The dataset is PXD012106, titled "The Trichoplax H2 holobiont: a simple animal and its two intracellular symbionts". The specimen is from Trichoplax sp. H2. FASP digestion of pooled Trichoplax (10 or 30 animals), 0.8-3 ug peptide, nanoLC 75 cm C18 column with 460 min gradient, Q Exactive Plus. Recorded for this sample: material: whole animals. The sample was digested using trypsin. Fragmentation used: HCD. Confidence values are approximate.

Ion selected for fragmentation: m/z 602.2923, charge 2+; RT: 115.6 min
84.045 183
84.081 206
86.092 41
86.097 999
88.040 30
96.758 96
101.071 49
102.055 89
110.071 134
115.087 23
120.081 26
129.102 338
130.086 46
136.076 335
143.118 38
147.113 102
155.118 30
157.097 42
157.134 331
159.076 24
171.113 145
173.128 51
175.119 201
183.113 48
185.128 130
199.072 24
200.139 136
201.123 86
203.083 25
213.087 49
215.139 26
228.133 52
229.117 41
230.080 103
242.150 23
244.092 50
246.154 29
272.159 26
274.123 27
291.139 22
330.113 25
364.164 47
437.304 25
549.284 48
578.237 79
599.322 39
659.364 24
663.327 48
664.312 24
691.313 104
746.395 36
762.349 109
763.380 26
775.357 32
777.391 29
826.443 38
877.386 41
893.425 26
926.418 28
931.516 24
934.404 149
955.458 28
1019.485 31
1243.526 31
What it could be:
1) IGVGDAIEC[Carbamidomethyl]NR (0.99)
Formula: C48H82N16O18S
Precursor mass error: -1.1 ppm
Intensity explained: 40%
Bond coverage: 7 of 10
Neutral mass: 1202.570 Da
Residues the ladder does not order: I1-G2, E8-N10
Fragment ions: 175.119 is y1+; 578.237 is y4+; 691.313 is y5+; 762.349 is y6+; 877.386 is y7+; 934.404 is y8+; 171.113 is b2+; 143.118 is a2+; 244.092 is internal GDA; 84.045 is Imm-E-H2O; 86.097 is Imm-L/I; 88.040 is Imm-D; 102.055 is Imm-E